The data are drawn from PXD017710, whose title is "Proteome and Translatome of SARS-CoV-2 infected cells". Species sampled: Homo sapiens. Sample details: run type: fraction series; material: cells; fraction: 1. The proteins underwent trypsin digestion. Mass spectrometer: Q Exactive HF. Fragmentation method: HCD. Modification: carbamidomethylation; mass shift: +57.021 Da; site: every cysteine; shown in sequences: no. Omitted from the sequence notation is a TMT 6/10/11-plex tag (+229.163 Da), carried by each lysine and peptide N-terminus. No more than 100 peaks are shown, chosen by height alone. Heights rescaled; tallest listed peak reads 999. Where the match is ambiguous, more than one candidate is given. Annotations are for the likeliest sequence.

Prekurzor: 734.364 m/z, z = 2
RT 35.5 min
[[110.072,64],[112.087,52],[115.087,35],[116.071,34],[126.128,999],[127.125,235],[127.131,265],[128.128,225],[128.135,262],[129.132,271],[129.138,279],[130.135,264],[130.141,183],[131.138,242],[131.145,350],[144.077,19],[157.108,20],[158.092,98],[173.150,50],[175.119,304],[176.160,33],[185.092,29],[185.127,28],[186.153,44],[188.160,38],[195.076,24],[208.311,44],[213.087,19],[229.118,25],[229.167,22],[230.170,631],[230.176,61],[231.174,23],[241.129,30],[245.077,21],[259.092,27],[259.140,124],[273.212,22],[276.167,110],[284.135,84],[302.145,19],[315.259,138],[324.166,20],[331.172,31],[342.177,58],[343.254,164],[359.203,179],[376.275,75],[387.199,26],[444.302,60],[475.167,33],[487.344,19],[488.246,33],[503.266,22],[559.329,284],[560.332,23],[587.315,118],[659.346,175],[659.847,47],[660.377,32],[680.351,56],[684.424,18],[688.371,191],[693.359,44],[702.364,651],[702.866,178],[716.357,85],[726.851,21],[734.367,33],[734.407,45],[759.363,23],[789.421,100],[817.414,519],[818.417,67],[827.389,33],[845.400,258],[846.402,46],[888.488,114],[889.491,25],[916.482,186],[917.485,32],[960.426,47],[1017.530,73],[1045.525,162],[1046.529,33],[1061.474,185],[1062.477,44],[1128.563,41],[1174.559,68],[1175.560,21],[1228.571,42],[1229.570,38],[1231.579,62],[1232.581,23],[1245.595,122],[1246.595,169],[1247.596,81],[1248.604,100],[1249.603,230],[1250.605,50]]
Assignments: 175.119 is y1; 276.167 is y2; 343.254 is b1; 444.302 is b2; 559.329 is b3; 688.371 is b4; 817.414 is b5; 916.482 is b6; 1045.525 is b7; 157.108 is y1-18; 158.092 is y1-17; 259.140 is y2-17; 359.203 is y3-64; 488.246 is y4-64; 587.315 is y5-64; 716.357 is y6-64; 845.400 is y7-64; 960.426 is y8-64; 1061.474 is y9-64; 1128.563 is b8-64; 1174.559 is b8-18; 315.259 is a1; 660.377 is a4; 789.421 is a5; 888.488 is a6; 1017.530 is a7; 702.364 is precursor-64^2; 734.367 is precursor^2; 475.167 is int(TDEE); 112.087 is imm. R-17; 230.170 is whole tag; 126.128 is reporter; 127.125 is reporter; 127.131 is reporter; 128.128 is reporter; 128.135 is reporter; 129.132 is reporter; 129.138 is reporter; 130.135 is reporter; 130.141 is reporter; 131.138 is reporter; 131.145 is reporter; 231.174 is whole tag+i; 560.332 is b3+i; 702.866 is precursor-64^2+i; 818.417 is b5+i; 846.402 is y7-64+i; 889.491 is a6+i; 917.485 is b6+i; 1046.529 is b7+i; 1062.477 is y9-64+i; 1175.560 is b8-18+i
First choice: LTDEEVEM[Oxidation]TR (near certain)
PTMs: oxidation on M8 | Matched intensity: 79% | Backbone bonds with an ion: 9 of 9 | Protein's organism: Homo sapiens | Measured neutral mass: 1466.713 Da